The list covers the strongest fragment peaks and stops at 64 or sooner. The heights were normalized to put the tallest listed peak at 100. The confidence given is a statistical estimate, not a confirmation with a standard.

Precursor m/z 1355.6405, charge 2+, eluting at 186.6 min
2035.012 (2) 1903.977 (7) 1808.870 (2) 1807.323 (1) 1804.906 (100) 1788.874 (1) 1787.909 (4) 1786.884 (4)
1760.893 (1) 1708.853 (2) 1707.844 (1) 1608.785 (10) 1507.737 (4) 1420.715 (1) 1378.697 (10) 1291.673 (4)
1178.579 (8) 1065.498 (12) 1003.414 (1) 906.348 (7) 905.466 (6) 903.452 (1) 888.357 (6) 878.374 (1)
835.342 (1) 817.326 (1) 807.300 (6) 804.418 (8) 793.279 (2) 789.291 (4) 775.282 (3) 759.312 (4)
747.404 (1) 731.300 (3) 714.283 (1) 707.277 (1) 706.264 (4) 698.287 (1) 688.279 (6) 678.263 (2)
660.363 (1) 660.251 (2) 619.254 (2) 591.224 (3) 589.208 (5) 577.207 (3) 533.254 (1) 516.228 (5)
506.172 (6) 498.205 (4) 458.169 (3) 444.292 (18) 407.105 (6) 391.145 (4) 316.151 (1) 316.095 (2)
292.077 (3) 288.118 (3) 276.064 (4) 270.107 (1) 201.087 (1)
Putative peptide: AESIDC[+57.0215]MVPVTESLLC[+57.0215]TGSTDGVIR, probability 99%
PTMs: carbamidomethylation on C6 and carbamidomethylation on C16 | Molecular formula: C111H188N30O42S3 | Theoretical neutral mass: 2709.2660 Da | Precursor error: +0.2 ppm | Share of listed intensity explained: 76% | Bonds covered: 18 of 24 | From protein: WD repeat-containing protein 55 (WDR55, Q9H6Y2) | Residues: 253-277 | Protein's organism: Homo sapiens | Precursor neutral mass: 2709.266 Da
Fragment ions: 1804.906: y17 | 444.292: y4 | 1065.498: y10 | 1378.697: y13 | 1608.785: y15 | 1178.579: y11 | 804.418: y8 | 1903.977: y18 | 407.105: internal-DC[+57.0215]M | 888.357: b8-H2O | 905.466: y9 | 506.172: internal-DC[+57.0215]MV | 807.300: b7 | 516.228: b5 | 391.145: internal-C[+57.0215]MV | 1507.737: y14 | 789.291: b7-H2O | 1786.884: y17-H2O | 276.064: internal-DC[+57.0215] | 1291.673: y12 | 292.077: internal-C[+57.0215]M | 288.118: b3 | 2035.012: y19 | 270.107: b3-H2O | 316.151: internal-SID | 660.363: y6 | 201.087: b2 | 747.404: y7 | 1707.844: y16 | 1003.414: b9

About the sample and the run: Sample origin: Homo sapiens. Recorded for this sample: strain: K562; treatment: none (nuclear proteome); extract: nuclear extract, FASP digest; method: label-free, SAX fractionation; fraction: SAX pH 3. Protease used: trypsin. Peptide fragmentation: HCD.